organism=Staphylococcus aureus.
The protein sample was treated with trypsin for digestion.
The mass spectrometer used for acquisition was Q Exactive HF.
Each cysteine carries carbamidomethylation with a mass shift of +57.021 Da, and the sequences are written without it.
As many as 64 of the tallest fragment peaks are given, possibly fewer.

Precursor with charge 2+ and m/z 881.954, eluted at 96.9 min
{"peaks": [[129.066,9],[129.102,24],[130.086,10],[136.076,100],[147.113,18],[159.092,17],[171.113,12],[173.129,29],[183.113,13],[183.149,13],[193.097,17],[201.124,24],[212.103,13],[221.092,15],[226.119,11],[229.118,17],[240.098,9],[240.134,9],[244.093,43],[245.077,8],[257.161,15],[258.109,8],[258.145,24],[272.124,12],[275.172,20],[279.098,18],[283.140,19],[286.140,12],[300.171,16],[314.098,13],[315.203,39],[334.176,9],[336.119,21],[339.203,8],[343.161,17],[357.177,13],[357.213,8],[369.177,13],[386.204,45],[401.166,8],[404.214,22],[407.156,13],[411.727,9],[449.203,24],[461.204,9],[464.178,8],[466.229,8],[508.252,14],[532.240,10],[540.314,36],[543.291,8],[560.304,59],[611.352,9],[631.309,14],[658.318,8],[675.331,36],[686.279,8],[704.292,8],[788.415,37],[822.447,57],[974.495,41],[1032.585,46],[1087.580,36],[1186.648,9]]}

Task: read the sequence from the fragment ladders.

A precursor at m/z 881.954 with charge 2+ means a neutral mass of 1761.893 Da.

From the C-terminus, the y series, with water plus one proton (19.018) as its origin:
y1 147.113: +128.095 = K
y2 275.172: +128.059 = Q
y3 404.214: +129.042 = E
y 560.304: +156.090 = tentatively R, or G + V, order unknown
y 675.331: +115.027 = D
y 788.415: +113.084 = L/I
y 974.495: +186.080 = W
y 1087.580: +113.085 = L/I
y 1186.648: +99.068 = V
End of the y ladder to MH+: 576.25 = an unresolved gap

b series, read from the N-terminus, beginning at a proton (1.007):
b2 171.113: +170.106 = tentatively A + V, or G + L/I, order unknown
b3 334.176: +163.063 = Y
b4 449.203: +115.027 = D

The complement of y 1186.648 lies 128.06 from b 449.203: Q

These singly charged ions give only part of the sequence: <gap 170.106>YDQVLWLD<gap 156.090>EQK. L = Leu or Ile.

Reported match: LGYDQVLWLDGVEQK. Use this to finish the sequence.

LG accounts for the 170.106 gap (calc. 170.106).
GV accounts for the 156.090 gap (calc. 156.090).
Peptide mass: 1761.894 Da (calculated).

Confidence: confident, 99%
Labelled peaks:
136.08: immonium Y
560.30: y(5)
386.20: y(3)-H2O
244.09: int. DQ
974.50: y(8)
788.42: y(7)
675.33: y(6)
1087.58: y(9)
258.15: y(2)-NH3
201.12: int. LD-CO
129.10: y(1)-H2O
449.20: b(4)
404.21: y(3)
336.12: int. GYD
275.17: y(2)
279.10: int. YD
147.11: y(1)
343.16: int. DQV
159.09: immonium W
229.12: int. LD
193.10: int. GY-CO
300.17: int. LW
221.09: int. GY
257.16: y(2)-H2O
407.16: int. YDQ
357.18: int. VEQ
171.11: b(2)
286.14: int. LDG
272.12: int. DGV
130.09: y(1)-NH3
334.18: b(3)
1186.65: y(10)
240.10: int. EQ-H2O
258.11: int. EQ
658.32: b(6)-H2O
401.17: int. DGVE
464.18: int. GYDQ